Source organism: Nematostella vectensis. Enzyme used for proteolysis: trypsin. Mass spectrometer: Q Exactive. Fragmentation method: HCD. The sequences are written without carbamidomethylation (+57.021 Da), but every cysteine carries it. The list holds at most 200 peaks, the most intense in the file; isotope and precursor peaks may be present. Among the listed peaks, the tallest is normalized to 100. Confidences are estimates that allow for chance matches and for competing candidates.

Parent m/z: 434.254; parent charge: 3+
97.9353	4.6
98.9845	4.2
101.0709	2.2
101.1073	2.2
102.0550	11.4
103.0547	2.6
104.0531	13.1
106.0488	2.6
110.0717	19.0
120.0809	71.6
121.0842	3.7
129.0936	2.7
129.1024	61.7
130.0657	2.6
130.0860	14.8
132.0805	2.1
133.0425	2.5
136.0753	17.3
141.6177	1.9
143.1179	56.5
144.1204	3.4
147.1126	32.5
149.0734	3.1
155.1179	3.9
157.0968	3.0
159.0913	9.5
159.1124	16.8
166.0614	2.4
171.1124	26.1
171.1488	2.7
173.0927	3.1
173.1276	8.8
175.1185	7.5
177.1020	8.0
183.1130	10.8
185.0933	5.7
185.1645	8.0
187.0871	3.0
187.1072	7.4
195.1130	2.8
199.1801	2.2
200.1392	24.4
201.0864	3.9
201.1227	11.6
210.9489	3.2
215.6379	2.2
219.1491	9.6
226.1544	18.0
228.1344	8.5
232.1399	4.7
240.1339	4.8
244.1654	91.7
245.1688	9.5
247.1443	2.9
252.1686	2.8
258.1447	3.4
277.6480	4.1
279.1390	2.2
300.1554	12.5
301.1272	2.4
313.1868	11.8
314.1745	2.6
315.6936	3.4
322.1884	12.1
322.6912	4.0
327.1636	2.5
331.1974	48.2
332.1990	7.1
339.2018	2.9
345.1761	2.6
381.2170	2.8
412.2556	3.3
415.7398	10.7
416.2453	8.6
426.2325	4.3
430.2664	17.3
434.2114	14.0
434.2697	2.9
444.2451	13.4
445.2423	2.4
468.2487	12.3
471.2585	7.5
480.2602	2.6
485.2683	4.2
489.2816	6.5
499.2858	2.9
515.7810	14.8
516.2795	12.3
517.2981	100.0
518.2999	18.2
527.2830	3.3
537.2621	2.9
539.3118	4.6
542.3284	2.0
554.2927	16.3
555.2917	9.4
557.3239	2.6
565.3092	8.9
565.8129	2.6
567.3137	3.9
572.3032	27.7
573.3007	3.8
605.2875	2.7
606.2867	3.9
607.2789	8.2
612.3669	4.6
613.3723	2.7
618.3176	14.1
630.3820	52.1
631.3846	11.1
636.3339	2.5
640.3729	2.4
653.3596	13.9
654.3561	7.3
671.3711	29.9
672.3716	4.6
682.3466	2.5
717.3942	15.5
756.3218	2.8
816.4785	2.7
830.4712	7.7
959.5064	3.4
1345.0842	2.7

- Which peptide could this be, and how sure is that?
  NLKESVLSVSPK
Certainty: 99%
Also possible: n/a

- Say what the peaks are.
  y1	147.1126
y2	244.1654
y3	331.1974
y4	430.2664
y4^2	215.6379
y5	517.2981
y6	630.3820
y6^2	315.6936
y8	816.4785
b2	228.1344
b4	485.2683
b5	572.3032
b6	671.3711
y1-H2O	129.1024
y1-NH3	130.0860
y2-H2O	226.1544
y3-H2O	313.1868
y3-NH3	314.1745
y3-H2O^2	157.0968
y4-H2O	412.2556
y5-H2O	499.2858
y6-H2O	612.3669
b3-NH3	339.2018
b4-NH3	468.2487
b5-H2O	554.2927
b5-H2O^2	277.6480
b6-H2O	653.3596
a2	200.1392
internal SV-CO	159.1124
internal LS-CO	173.1276
internal LS-H2O	183.1130
internal SP	185.0933
internal SV	187.1072
internal LS	201.1227
internal KE-H2O	240.1339
internal KE	258.1447
internal KES-H2O	327.1636
internal KES	345.1761
internal KESV	444.2451
imm K	101.1073
imm E	102.0550
y2 isotope	245.1688
y3 isotope	332.1990
y5 isotope	518.2999
b5-H2O isotope	555.2917
y6-H2O isotope	613.3723
y6 isotope	631.3846
b6 isotope	672.3716

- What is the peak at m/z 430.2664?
  Ion y4 is the peak at m/z 430.2664: the last 4 residues (VSPK), charge 1+.

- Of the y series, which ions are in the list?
  y1, y2, y3, y4, y5, y6 and y8.

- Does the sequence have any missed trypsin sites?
  1 missed, following K3.